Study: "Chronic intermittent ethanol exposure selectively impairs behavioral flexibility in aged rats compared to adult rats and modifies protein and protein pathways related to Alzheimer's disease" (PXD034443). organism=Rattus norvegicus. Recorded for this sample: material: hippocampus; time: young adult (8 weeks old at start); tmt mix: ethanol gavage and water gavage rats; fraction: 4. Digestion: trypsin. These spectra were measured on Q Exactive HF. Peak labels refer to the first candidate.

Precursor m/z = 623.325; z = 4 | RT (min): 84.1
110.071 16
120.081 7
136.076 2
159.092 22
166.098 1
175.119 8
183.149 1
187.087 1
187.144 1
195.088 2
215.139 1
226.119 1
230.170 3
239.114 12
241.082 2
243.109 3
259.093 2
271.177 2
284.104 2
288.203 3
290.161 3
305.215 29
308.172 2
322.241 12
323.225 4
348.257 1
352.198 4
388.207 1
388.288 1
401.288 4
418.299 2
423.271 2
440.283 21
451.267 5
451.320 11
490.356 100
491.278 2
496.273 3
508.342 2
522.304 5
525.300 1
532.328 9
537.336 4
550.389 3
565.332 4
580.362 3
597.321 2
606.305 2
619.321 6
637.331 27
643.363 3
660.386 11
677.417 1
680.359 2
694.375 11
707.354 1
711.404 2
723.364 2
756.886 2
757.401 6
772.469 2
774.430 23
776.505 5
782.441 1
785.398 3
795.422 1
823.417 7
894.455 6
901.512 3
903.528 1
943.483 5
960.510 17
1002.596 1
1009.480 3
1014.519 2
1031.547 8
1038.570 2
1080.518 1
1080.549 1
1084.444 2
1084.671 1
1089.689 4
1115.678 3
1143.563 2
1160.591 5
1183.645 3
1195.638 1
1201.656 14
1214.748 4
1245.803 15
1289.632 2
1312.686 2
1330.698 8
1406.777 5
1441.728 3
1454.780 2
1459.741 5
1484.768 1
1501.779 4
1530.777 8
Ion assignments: imm(H) (110.071) | imm(Y) (136.076) | imm(W) (159.092) | y1+ (175.119) | y2-NH3+ (271.177) | y2+ (288.203) | whole tag (305.215) | y3+ (401.288) | y4+ (532.328) | y5-NH3+ (643.363) | y5+ (660.386) | b11-H2O++ (756.886) | y6-NH3+ (757.401) | y6+ (774.430) | y7-NH3+ (943.483) | y7+ (960.510) | y8-NH3+ (1014.519) | y8+ (1031.547) | y9-NH3+ (1143.563) | y9+ (1160.591) | b8-H2O+ (1183.645) | b8+ (1201.656) | y10+ (1289.632) | b9-H2O+ (1312.686) | b9+ (1330.698) | b10-H2O+ (1441.728) | b10+ (1459.741) | b11+ (1530.777)
Best candidate: [TMTpro]-HTLVADPYEEAWNQMLLR
Estimated probability: 99%
Modifications: a TMTpro tag on the N-terminus
Formula: C106[13C]7H173N27[15N]2O32S
Calculated monoisotopic mass: 2489.2698 Da
Bonds covered: 10 of 17
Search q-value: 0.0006
From protein: Sodium/hydrogen exchanger 1 (Slc9a1, P26431)
Protein positions: 656-673
Protein's organism: Rattus norvegicus